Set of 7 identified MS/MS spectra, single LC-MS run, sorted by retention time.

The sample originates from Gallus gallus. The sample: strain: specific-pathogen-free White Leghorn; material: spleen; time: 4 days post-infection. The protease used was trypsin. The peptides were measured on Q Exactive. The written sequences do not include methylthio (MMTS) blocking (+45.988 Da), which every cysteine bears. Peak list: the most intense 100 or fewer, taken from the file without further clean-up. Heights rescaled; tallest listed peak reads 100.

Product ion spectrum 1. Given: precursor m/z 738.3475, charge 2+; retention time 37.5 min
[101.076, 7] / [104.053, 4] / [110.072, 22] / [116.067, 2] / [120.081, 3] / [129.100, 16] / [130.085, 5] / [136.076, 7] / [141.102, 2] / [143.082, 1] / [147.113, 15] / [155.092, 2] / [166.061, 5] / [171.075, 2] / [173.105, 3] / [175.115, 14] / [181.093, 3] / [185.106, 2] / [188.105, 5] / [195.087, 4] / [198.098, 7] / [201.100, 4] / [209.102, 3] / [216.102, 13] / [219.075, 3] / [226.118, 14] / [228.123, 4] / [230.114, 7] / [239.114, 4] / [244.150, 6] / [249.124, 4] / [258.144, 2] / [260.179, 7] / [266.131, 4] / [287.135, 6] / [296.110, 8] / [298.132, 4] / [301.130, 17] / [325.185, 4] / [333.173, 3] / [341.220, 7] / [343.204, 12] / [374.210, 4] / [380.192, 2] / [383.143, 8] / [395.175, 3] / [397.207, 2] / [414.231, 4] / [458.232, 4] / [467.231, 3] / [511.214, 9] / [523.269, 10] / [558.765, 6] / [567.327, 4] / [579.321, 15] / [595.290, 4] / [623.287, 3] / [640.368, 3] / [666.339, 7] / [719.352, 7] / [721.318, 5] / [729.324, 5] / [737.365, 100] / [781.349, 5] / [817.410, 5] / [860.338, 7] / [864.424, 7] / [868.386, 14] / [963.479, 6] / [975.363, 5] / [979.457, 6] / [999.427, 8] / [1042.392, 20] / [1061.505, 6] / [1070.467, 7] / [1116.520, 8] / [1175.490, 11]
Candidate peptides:
* NTAAHQQLVQSCK at M+2 90%
Chemical formula: C59H100N20O20S2 | Calculated monoisotopic mass: 1472.6864 Da | Backbone bonds with an ion: 9 of 12 | Stretches of unproven order: N1-T2, Q7-L8, V9-Q10
Fragment annotation: 110.07 -> imm. H, 130.09 -> y1-NH3+, 147.11 -> y1+, 188.11 -> a2+, 216.10 -> b2+, 287.14 -> b3+, 296.11 -> y2+, 341.22 -> int QLV, 383.14 -> y3+, 558.77 -> y9++, 595.29 -> a6+, 623.29 -> b6+, 864.42 -> b8+, 979.46 -> y8+, 1116.52 -> y9+

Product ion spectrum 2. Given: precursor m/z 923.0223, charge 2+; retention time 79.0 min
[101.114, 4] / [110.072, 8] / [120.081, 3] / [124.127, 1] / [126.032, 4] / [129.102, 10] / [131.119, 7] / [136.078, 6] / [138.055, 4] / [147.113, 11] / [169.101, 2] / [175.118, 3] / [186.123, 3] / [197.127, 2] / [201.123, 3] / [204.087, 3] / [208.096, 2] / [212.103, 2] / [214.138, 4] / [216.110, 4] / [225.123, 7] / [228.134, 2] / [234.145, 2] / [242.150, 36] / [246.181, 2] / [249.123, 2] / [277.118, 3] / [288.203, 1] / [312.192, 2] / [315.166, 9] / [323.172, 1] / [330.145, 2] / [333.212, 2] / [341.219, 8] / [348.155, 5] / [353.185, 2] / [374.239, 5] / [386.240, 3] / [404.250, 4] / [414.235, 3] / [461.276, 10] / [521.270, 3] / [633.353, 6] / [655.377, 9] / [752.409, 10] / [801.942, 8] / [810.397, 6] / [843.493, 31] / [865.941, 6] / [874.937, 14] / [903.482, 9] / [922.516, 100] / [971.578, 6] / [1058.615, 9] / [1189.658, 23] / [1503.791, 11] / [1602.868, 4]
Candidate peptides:
* LQVTNVMSKPLTQASVK at M+1 99%
Chemical formula: C80H142N22O25S | Calculated monoisotopic mass: 1843.0237 Da | Backbone bonds with an ion: 11 of 16 | Stretches of unproven order: L1-Q2, T4-V6, P10-L11, T12-Q13
Fragment annotation: 129.10 -> y1-H2O+, 147.11 -> y1+, 201.12 -> int VT, 225.12 -> b2-NH3+, 228.13 -> int QV, 242.15 -> b2+, 246.18 -> y2+, 312.19 -> int PLT, 315.17 -> int VTN, 333.21 -> y3+, 341.22 -> b3+, 386.24 -> y4-H2O+, 404.25 -> y4+, 414.24 -> int VTNV, 633.35 -> y6+, 655.38 -> b6+, 752.41 -> y14++, 801.94 -> y15++, 843.49 -> y8+, 922.52 -> prec++, 971.58 -> y9+, 1058.62 -> y10+, 1189.66 -> y11+, 1503.79 -> y14+, 1602.87 -> y15+

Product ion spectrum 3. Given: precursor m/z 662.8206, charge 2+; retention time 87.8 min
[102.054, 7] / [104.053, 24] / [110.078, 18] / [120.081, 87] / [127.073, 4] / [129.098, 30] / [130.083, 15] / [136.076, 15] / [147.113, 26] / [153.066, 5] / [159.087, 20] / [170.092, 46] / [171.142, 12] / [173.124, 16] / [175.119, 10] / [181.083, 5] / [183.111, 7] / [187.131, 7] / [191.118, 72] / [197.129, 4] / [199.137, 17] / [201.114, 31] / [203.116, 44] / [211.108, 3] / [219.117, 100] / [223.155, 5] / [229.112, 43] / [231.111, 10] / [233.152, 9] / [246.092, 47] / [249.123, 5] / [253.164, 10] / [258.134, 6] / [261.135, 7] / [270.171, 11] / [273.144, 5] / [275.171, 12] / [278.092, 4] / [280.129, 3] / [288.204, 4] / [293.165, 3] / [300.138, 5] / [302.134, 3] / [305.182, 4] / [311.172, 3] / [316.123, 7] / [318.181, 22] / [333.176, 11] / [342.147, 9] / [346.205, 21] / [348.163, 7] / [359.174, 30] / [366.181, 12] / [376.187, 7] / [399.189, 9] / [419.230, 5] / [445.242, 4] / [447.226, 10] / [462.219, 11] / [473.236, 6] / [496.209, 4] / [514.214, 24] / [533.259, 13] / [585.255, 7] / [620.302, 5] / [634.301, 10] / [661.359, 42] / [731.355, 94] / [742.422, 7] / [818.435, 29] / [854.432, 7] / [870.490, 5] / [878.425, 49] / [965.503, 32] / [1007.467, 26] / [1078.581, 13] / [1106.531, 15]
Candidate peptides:
* AFVEFPTAEDAK 90%
Chemical formula: C61H89N13O20 | Calculated monoisotopic mass: 1323.6347 Da | Backbone bonds with an ion: 9 of 11 | Stretches of unproven order: A1-F2, D10-A11
Fragment annotation: 102.05 -> imm. E, 120.08 -> imm. F, 147.11 -> y1+, 191.12 -> a2+, 302.13 -> int TAE, 318.18 -> b3+, 333.18 -> y3+, 366.18 -> y7++, 376.19 -> int FVE, 399.19 -> int PTAE, 419.23 -> a4+, 447.23 -> b4+, 462.22 -> y4+, 473.24 -> int VEFP, 514.21 -> int PTAED, 533.26 -> y5+, 585.26 -> int PTAEDA, 634.30 -> y6+, 731.36 -> y7+, 878.43 -> y8+, 1007.47 -> y9+, 1106.53 -> y10+

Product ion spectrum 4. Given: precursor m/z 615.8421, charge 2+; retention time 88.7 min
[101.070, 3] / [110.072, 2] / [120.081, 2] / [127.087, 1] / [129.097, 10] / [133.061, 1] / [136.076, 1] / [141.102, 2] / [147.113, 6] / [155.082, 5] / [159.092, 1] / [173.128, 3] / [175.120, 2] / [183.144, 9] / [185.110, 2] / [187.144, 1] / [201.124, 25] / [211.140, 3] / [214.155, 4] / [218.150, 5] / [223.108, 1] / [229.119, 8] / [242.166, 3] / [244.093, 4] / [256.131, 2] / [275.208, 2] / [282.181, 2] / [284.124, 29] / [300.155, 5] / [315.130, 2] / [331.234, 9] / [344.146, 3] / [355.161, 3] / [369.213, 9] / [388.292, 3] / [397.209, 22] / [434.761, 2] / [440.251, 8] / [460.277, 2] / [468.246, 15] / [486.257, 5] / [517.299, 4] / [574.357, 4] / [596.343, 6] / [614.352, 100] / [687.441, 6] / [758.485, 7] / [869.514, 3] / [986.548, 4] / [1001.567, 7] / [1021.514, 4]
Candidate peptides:
* DLDQALADLKK at M+1 99%
Chemical formula: C53H92N14O19 | Calculated monoisotopic mass: 1228.6663 Da | Backbone bonds with an ion: 8 of 10 | Stretches of unproven order: D1-L2, A7-D8
Fragment annotation: 101.07 -> imm. Q, 147.11 -> y1+, 201.12 -> a2+, 229.12 -> b2+, 275.21 -> y2+, 300.16 -> int LAD, 315.13 -> int DQA, 344.15 -> b3+, 388.29 -> y3+, 574.36 -> y5+, 687.44 -> y6+, 758.49 -> y7+, 869.51 -> y8-NH3+, 1001.57 -> y9+

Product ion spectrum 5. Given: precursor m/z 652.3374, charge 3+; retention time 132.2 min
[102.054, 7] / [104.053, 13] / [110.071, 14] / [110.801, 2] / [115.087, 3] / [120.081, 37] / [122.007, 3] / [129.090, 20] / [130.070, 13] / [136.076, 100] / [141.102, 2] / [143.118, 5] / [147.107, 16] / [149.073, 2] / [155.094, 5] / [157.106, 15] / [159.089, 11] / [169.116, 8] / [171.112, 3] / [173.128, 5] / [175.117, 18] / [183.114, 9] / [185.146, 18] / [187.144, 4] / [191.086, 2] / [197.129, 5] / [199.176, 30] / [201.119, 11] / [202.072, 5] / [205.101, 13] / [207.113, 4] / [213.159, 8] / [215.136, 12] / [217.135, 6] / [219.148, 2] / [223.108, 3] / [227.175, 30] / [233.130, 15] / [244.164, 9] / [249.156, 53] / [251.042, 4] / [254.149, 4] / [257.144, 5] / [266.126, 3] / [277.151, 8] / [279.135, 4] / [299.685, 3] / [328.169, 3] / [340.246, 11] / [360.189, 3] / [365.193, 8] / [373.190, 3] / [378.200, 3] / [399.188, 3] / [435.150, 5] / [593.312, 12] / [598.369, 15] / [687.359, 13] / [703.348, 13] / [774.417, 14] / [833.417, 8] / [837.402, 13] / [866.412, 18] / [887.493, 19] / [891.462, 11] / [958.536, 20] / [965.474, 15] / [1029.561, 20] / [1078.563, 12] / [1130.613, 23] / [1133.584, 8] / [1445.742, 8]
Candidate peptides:
* YITMSDLTAALEENRVK at M+1 99%
Chemical formula: C84H140N22O29S | Calculated monoisotopic mass: 1952.9877 Da | Backbone bonds with an ion: 8 of 16 | Stretches of unproven order: Y1-I2, S5-L7, E12-K17
Fragment annotation: 102.05 -> imm. E, 104.05 -> imm. M, 136.08 -> imm. Y, 249.16 -> a2+, 277.15 -> b2+, 360.19 -> b3-H2O+, 378.20 -> b3+, 435.15 -> int TMSD, 774.42 -> y6+, 887.49 -> y7+, 958.54 -> y8+, 1029.56 -> y9+, 1130.61 -> y10+, 1445.74 -> y13+

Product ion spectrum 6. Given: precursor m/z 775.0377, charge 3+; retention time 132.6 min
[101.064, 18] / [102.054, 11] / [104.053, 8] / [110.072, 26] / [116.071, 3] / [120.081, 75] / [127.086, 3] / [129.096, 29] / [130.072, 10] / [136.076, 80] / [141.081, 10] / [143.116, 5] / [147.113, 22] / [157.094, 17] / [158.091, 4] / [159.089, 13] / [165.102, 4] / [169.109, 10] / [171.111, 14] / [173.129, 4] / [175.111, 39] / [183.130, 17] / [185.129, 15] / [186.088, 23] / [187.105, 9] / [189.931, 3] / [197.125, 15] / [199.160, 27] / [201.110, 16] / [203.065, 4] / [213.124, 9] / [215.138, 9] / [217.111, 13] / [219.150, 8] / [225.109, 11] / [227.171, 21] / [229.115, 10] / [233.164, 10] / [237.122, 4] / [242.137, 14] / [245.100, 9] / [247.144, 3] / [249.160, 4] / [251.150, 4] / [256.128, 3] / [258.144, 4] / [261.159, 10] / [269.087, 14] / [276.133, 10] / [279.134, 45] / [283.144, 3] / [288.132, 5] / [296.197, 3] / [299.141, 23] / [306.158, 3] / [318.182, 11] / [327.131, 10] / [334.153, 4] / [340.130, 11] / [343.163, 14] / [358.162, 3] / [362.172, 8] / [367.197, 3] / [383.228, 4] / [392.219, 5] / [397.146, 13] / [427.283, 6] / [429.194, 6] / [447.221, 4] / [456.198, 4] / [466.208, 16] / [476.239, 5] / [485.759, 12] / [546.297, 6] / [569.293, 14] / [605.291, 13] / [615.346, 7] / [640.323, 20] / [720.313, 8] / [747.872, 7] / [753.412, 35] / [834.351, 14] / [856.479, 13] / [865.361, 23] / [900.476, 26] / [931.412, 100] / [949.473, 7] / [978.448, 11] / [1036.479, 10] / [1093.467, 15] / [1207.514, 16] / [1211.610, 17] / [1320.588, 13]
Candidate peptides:
* NFHGLAIFLDTYPNDEATER 99%
Chemical formula: C104H151N27O34 | Calculated monoisotopic mass: 2322.0917 Da | Backbone bonds with an ion: 10 of 19 | Stretches of unproven order: N1-G4, L9-Y12, A17-R20
Fragment annotation: 102.05 -> imm. E, 110.07 -> imm. H, 120.08 -> imm. F, 136.08 -> imm. Y, 158.09 -> y1-NH3+, 327.13 -> int PND, 362.17 -> int TYP, 456.20 -> b4+, 466.21 -> y8++, 476.24 -> y4+, 569.29 -> b5+, 605.29 -> y5+, 640.32 -> b6+, 720.31 -> y6+, 753.41 -> b7+, 834.35 -> y7+, 900.48 -> b8+, 931.41 -> y8+, 1211.61 -> b11-H2O+

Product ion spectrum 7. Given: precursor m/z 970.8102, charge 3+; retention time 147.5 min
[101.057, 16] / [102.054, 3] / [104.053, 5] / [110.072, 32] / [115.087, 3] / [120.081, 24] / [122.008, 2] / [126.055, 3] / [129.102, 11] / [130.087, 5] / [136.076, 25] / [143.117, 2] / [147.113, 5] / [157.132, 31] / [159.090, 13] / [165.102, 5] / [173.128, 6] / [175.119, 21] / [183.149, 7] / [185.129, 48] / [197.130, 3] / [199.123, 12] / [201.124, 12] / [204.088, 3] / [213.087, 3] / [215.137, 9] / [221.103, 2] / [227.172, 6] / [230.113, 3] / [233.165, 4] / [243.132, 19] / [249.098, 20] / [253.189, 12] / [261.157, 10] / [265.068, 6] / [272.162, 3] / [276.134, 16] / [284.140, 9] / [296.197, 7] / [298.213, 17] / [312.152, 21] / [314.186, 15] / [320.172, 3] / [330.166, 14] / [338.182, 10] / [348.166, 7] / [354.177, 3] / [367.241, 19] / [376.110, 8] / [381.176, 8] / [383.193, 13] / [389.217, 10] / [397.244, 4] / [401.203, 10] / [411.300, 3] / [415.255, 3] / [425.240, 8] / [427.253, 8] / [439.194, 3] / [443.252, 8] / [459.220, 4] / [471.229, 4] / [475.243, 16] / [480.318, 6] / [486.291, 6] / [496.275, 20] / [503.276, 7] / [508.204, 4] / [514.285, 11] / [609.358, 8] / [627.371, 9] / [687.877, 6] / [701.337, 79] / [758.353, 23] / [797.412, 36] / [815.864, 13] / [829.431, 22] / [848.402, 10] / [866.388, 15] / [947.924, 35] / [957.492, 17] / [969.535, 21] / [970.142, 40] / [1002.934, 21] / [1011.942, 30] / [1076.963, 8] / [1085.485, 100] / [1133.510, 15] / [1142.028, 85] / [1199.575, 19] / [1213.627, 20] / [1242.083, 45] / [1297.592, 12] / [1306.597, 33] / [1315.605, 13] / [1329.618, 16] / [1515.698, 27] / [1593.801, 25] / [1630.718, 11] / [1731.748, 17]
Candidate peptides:
* LAIESIIFQYTDWENEQKPEHYR at M+1 99%
Chemical formula: C133H193N33O41 | Calculated monoisotopic mass: 2908.4032 Da | Backbone bonds with an ion: 18 of 22 | Stretches of unproven order: L1-A2, E14-E16, P19-E20
Fragment annotation: 102.05 -> imm. E, 110.07 -> imm. H, 120.08 -> imm. F, 136.08 -> imm. Y, 157.13 -> a2+, 159.09 -> imm. W, 173.13 -> int SI-CO, 175.12 -> y1+, 185.13 -> b2+, 201.12 -> int SI, 215.14 -> int IE-CO, 243.13 -> int IE, 276.13 -> int FQ, 298.21 -> b3+, 320.17 -> y2-H2O+, 330.17 -> int IES, 338.18 -> y2+, 389.22 -> int IFQ, 401.20 -> int AIES, 427.25 -> b4+, 439.19 -> int FQY, 443.25 -> int IESI, 475.24 -> y3+, 486.29 -> a5+, 496.28 -> b5-H2O+, 508.20 -> int QYTD, 514.29 -> b5+, 609.36 -> b6-H2O+, 627.37 -> b6+, 701.34 -> y5+, 758.35 -> y11++, 815.86 -> y12++, 829.43 -> y6+, 866.39 -> y13++, 947.92 -> y14++, 957.49 -> y7+, 1002.93 -> y15-H2O++, 1011.94 -> y15++, 1076.96 -> y16-NH3++, 1085.49 -> y16++, 1133.51 -> y17-NH3++, 1142.03 -> y17++, 1242.08 -> y19++, 1297.59 -> y20-H2O++, 1306.60 -> y20++, 1329.62 -> y10+, 1515.70 -> y11+, 1630.72 -> y12+